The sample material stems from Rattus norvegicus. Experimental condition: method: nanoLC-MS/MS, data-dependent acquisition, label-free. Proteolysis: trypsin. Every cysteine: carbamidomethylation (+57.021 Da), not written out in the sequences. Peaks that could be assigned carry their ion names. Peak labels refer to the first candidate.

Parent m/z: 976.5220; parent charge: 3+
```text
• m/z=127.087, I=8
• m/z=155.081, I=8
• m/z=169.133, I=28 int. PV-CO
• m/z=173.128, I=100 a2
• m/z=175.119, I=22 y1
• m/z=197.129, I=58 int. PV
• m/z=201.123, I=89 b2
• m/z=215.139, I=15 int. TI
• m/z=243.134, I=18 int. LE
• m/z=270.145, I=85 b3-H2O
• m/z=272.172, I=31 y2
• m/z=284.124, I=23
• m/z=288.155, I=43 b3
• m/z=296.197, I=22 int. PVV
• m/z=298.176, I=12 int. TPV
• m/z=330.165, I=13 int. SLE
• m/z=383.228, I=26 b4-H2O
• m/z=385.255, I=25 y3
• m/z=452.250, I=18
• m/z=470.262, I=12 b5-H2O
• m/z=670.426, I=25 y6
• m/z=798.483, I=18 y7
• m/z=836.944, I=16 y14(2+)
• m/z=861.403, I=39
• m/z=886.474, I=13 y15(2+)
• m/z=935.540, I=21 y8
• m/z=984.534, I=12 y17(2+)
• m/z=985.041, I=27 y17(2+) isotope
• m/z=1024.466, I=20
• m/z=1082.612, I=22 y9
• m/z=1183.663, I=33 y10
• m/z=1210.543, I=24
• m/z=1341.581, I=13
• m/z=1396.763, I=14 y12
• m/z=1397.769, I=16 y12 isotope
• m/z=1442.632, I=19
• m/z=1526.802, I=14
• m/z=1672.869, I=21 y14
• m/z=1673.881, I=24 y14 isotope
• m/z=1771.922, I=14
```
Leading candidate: SLSLSLEETPVVFENVTFHQATILPR (confidence 99%)
Calculated monoisotopic mass: 2926.5440 Da
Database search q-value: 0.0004
Source protein: Fatty acid synthase (Fasn, P12785)
Position in protein: 902-927
Organism: Rattus norvegicus